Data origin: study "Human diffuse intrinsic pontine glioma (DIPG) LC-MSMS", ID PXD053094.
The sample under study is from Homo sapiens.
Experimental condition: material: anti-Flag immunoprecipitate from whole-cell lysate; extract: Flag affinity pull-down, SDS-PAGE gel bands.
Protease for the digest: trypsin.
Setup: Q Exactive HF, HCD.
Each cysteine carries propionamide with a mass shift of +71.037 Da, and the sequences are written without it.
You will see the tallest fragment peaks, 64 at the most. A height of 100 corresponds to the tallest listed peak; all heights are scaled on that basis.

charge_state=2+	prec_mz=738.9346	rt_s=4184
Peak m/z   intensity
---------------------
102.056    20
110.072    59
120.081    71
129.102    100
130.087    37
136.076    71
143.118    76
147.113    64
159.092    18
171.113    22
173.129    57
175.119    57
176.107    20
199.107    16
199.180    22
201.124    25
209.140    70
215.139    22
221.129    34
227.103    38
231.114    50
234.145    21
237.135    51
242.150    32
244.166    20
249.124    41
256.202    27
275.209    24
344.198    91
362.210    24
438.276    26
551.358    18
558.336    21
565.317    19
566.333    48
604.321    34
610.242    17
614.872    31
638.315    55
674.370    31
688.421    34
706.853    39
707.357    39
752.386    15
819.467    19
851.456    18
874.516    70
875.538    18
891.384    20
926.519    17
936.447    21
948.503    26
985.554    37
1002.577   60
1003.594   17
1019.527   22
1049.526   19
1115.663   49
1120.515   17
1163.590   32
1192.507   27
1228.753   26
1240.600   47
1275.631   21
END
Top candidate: FTLLQSVHIYKK
Chance of being right: 99%
Next best: none found
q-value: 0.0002 | Neutral mass: 1475.855 Da | Order taken from the database: F1-T2, S6-V7
What each peak is: Imm-H 110.072 | Imm-F 120.081 | y1-H2O 129.102 | y1-NH3 130.087 | Imm-Y 136.076 | y1 147.113 | int VH-CO 209.140 | int TL 215.139 | a2 221.129 | b2-H2O 231.114 | int VH 237.135 | int LQ 242.150 | b2 249.124 | y2 275.209 | b3-H2O 344.198 | b3 362.210 | y3 438.276 | y4 551.358 | y9++ 558.336 | y10++ 614.872 | y5 688.421 | y7 874.516 | b8 926.519 | y8-NH3 985.554 | y8 1002.577 | y9 1115.663 | y10 1228.753